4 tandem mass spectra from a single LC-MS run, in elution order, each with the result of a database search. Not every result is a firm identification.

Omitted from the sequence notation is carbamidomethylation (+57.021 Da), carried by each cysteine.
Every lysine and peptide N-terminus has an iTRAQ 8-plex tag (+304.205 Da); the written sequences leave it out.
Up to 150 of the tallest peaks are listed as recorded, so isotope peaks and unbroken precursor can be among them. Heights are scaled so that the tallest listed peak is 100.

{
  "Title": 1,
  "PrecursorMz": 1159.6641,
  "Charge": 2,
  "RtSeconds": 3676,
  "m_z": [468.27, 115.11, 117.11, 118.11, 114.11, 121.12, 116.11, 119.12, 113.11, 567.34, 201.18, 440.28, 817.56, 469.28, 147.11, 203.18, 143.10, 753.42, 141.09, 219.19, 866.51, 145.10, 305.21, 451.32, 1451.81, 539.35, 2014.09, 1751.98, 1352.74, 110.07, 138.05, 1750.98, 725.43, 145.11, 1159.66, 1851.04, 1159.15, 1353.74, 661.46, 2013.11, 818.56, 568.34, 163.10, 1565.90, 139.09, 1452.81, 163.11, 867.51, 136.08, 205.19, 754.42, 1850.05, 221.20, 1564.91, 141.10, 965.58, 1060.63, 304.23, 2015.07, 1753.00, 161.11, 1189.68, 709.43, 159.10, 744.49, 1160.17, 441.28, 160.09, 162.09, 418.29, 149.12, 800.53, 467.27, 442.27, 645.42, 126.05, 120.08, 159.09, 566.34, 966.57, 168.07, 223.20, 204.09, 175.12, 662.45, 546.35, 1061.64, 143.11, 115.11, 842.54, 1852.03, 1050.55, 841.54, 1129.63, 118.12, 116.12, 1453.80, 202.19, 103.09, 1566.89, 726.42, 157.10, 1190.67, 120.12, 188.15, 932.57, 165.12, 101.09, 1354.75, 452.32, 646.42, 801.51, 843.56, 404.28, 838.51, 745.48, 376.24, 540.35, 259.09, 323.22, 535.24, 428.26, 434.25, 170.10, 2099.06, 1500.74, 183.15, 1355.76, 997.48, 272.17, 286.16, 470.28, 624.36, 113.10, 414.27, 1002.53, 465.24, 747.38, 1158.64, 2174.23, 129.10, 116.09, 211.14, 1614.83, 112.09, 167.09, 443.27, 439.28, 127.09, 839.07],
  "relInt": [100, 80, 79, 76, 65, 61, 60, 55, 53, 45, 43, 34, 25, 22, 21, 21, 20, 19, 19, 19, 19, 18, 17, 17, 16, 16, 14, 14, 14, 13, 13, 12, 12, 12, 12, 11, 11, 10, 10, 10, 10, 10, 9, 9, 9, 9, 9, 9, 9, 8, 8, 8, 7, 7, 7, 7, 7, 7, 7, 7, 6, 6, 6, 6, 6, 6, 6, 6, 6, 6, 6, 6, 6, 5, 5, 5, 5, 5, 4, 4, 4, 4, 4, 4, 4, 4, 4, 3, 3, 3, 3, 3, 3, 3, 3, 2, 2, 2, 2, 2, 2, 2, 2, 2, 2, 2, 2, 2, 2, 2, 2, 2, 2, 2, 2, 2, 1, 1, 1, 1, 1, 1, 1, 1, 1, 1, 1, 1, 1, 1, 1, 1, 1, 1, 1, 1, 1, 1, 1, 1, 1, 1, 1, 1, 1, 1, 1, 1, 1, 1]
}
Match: YVWLVYEQDRPLK picked at isotope +1
Match confidence: 0.99
Formula: C96[13C]14H169N25[15N]2O27 | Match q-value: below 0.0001
Peak annotations: 112.09 imm(R-NH3), 113.11 tag reporter, 114.11 tag reporter, 115.11 tag reporter, 115.11 tag reporter, 116.11 tag reporter, 116.12 tag reporter, 117.11 tag reporter, 118.11 tag reporter, 118.12 tag reporter, 119.12 tag reporter, 120.12 tag reporter, 121.12 tag reporter, 136.08 imm(Y), 159.09 imm(W), 183.15 PL-CO internal, 211.14 PL internal, 305.21 tag ion, 440.28 a1, 441.28 a1 iso1, 451.32 y1, 452.32 y1 iso1, 468.27 b1, 469.28 b1 iso1, 470.28 b1 iso2, 539.35 a2, 540.35 a2 iso1, 567.34 b2, 568.34 b2 iso1, 661.46 y3, 662.45 y3 iso1, 725.43 a3, 726.42 a3 iso1, 753.42 b3, 754.42 b3 iso1, 800.53 y4-NH3, 817.56 y4, 818.56 y4 iso1, 838.51 a4, 866.51 b4, 867.51 b4 iso1, 932.57 y5, 965.58 b5, 1060.63 y6, 1061.64 y6 iso1, 1159.15 precursor^2, 1159.66 precursor^2 iso1, 1189.68 y7, 1352.74 y8, 1353.74 y8 iso1, 1354.75 y8 iso2, 1355.76 y8 iso3, 1451.81 y9, 1452.81 y9 iso1, 1453.80 y9 iso2, 1500.74 b9, 1564.91 y10, 1565.90 y10 iso1, 1750.98 y11, 1751.98 y11 iso1, 1850.05 y12, 1851.04 y12 iso1, 1852.03 y12 iso2

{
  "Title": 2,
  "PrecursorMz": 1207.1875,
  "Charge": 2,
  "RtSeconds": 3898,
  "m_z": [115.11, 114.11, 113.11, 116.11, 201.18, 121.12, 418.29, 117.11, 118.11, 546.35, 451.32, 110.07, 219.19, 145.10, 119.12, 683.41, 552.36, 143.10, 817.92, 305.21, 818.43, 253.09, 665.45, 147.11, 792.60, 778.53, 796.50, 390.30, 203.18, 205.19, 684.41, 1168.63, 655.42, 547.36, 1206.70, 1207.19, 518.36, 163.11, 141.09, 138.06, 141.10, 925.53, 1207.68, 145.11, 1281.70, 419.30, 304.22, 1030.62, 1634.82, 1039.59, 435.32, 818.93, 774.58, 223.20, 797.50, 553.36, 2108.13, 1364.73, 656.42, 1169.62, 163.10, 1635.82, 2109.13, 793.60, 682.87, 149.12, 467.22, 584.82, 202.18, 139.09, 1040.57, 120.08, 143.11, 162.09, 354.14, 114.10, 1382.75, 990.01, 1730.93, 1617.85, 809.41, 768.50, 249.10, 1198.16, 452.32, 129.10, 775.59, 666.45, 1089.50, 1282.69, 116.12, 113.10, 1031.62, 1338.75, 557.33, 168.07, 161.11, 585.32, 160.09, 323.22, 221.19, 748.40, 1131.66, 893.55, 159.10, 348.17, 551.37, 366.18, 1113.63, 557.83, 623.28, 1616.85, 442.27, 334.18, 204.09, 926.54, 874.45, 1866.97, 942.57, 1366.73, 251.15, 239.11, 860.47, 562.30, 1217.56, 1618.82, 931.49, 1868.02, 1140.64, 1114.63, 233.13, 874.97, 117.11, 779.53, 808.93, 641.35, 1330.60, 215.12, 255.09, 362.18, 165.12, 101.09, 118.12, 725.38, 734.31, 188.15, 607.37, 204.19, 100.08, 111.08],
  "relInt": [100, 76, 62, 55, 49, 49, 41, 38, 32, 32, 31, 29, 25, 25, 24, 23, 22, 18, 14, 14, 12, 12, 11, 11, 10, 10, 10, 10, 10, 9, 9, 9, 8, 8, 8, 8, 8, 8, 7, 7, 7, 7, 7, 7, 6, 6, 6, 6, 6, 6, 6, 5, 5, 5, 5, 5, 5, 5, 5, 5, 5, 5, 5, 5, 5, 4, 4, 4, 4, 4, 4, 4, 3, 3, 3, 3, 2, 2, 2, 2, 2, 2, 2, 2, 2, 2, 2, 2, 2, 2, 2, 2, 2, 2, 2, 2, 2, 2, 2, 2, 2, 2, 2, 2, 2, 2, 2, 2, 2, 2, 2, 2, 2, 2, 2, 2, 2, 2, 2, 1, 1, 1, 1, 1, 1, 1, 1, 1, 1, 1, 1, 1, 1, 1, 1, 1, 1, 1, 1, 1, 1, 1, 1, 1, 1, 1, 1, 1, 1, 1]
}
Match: LQHLENELTHDIITK picked at isotope +1
Match confidence: 0.99
Formula: C93[13C]14H178N28[15N]2O32 | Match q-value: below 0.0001
Peak annotations: 110.07 imm(H), 111.08 imm(H) iso1, 113.11 tag reporter, 114.10 tag reporter, 114.11 tag reporter, 115.11 tag reporter, 116.11 tag reporter, 116.12 tag reporter, 117.11 tag reporter, 117.11 tag reporter, 118.11 tag reporter, 118.12 tag reporter, 119.12 tag reporter, 121.12 tag reporter, 239.11 TH internal, 253.09 HD internal, 305.21 tag ion, 354.14 THD internal, 390.30 a1, 418.29 b1, 419.30 b1 iso1, 451.32 y1, 452.32 y1 iso1, 467.22 LTHD internal, 518.36 a2, 546.35 b2, 547.36 b2 iso1, 552.36 y2, 553.36 y2 iso1, 557.33 y7-H2O^2, 557.83 y7-H2O^2 iso1, 584.82 b7^2, 585.32 b7^2 iso1, 641.35 b8^2, 655.42 a3, 656.42 a3 iso1, 665.45 y3, 666.45 y3 iso1, 682.87 b9-H2O^2, 683.41 b3, 684.41 b3 iso1, 768.50 a4, 778.53 y4, 796.50 b4, 797.50 b4 iso1, 808.93 b11-H2O^2, 809.41 b11-NH3^2, 817.92 b11^2, 818.43 b11^2 iso1, 818.93 b11^2 iso2, 874.45 b12^2, 893.55 y5, 925.53 b5, 926.54 b5 iso1, 1030.62 y6, 1031.62 y6 iso1, 1039.59 b6, 1131.66 y7, 1168.63 b7, 1169.62 b7 iso1, 1198.16 precursor-NH3^2, 1281.70 b8, 1364.73 b9-H2O, 1382.75 b9, 1616.85 b11-H2O, 1617.85 b11-H2O iso1, 1634.82 b11, 1635.82 b11 iso1

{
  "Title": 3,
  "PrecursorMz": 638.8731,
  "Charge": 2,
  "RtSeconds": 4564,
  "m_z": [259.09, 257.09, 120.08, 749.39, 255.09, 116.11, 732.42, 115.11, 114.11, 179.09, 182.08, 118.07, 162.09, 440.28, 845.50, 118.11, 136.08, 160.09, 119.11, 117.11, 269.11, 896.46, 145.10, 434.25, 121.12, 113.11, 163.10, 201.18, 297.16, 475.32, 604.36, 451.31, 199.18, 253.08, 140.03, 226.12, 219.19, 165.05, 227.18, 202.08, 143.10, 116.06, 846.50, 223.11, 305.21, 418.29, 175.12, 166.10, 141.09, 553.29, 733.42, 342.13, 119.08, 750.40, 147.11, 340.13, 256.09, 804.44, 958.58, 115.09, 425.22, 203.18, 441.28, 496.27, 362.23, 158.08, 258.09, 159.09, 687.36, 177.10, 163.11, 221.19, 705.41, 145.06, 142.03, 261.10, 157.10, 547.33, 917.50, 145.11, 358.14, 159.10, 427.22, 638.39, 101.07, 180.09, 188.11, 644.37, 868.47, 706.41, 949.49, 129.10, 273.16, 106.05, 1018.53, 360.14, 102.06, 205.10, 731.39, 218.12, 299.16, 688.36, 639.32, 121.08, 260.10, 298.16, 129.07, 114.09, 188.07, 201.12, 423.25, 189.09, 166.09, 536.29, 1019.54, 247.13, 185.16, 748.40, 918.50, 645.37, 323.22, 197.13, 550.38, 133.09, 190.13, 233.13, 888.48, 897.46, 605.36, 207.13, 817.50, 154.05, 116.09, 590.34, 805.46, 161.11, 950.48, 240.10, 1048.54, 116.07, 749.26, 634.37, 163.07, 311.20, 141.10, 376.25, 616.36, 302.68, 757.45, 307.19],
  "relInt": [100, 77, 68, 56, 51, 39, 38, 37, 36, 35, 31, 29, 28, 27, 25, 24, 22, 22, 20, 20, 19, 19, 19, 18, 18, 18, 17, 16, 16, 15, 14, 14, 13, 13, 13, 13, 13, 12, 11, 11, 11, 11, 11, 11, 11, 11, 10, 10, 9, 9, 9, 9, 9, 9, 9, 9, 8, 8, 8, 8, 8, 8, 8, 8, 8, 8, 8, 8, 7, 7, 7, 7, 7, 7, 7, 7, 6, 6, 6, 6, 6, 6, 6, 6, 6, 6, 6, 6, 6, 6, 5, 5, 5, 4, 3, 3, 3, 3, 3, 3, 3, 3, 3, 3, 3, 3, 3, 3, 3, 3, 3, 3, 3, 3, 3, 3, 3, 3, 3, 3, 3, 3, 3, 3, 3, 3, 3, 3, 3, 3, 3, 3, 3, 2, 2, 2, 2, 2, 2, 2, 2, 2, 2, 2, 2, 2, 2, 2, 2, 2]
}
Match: GLEQLLVGGS
Match confidence: 0.80
Other possibilities: none of these [0.20]
Peak annotations: 101.07 imm(Q), 102.06 imm(E), 106.05 y1, 113.11 tag reporter, 114.11 tag reporter, 115.11 tag reporter, 116.11 tag reporter, 117.11 tag reporter, 118.11 tag reporter, 119.11 tag reporter, 121.12 tag reporter, 145.06 y2-H2O, 163.07 y2, 202.08 y3-H2O, 305.21 tag ion, 362.23 b1, 475.32 b2, 604.36 b3, 605.36 b3 iso1, 732.42 b4, 733.42 b4 iso1, 817.50 a5, 845.50 b5, 846.50 b5 iso1, 958.58 b6

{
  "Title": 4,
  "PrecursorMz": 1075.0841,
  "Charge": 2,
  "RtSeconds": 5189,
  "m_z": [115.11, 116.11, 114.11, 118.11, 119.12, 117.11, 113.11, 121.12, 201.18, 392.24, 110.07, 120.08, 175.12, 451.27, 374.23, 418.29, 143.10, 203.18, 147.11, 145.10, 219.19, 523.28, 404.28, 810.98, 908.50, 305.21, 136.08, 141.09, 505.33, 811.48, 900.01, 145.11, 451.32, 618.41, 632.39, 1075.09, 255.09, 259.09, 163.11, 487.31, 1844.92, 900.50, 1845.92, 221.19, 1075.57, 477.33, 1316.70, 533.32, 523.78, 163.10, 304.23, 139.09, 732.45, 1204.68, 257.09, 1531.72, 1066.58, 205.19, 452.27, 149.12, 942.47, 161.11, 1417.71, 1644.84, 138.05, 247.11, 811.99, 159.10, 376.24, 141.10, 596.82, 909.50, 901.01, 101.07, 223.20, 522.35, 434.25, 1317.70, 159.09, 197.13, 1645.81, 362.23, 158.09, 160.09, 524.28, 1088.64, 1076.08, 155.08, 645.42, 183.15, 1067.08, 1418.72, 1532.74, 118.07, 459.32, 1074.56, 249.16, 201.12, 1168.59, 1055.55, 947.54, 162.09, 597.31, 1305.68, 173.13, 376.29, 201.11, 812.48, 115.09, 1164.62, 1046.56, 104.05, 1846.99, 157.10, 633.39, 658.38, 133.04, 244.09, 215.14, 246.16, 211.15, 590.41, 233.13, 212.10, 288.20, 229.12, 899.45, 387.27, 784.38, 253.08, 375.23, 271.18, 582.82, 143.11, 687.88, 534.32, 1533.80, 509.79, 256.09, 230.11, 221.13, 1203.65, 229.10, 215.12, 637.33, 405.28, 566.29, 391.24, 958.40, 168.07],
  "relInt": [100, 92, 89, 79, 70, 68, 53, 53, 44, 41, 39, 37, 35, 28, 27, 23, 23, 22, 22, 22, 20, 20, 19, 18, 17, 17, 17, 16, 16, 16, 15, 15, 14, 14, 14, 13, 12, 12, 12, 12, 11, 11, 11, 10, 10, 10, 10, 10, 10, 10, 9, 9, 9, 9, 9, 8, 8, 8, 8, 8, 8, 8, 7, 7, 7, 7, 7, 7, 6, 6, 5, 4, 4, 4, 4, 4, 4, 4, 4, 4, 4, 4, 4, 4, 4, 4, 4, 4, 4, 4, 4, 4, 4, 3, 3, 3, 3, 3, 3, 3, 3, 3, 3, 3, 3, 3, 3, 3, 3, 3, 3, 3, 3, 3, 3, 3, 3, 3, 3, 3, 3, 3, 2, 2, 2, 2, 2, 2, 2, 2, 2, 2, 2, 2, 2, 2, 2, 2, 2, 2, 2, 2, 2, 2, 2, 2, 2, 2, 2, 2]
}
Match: SILNTGGFLGTFADYIR
Match confidence: 0.99
Formula: C92[13C]7H153N24[15N]O28 | Precursor mass error: +0.7 ppm | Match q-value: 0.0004
Peak annotations: 113.11 tag reporter, 114.11 tag reporter, 115.11 tag reporter, 116.11 tag reporter, 117.11 tag reporter, 118.11 tag reporter, 119.12 tag reporter, 121.12 tag reporter, 136.08 imm(Y), 158.09 y1-NH3, 175.12 y1, 271.18 y2-NH3, 288.20 y2, 392.24 b1, 451.27 y3, 452.27 y3 iso1, 477.33 a2, 487.31 b2-H2O, 505.33 b2, 566.29 y4, 590.41 a3, 618.41 b3, 637.33 y5, 732.45 b4, 942.47 y8, 947.54 b7, 1055.55 y9, 1066.58 precursor-NH3^2, 1067.08 precursor-NH3^2 iso1, 1417.71 y13, 1418.72 y13 iso1, 1531.72 y14, 1644.84 y15, 1844.92 b15-NH3, 1845.92 b15-NH3 iso1

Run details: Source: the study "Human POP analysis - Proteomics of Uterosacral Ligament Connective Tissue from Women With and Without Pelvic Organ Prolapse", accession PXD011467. Taxonomy: Homo sapiens. Tissue ground in liquid nitrogen, extracted in SDS/DTT/Tris buffer at 95 °C with sonication, tryptic digestion, iTRAQ labelling, LC-MS/MS on a Q Exactive. Sample conditions: material: uterosacral ligament connective tissue. Protein cleavage by trypsin. Run on Q Exactive.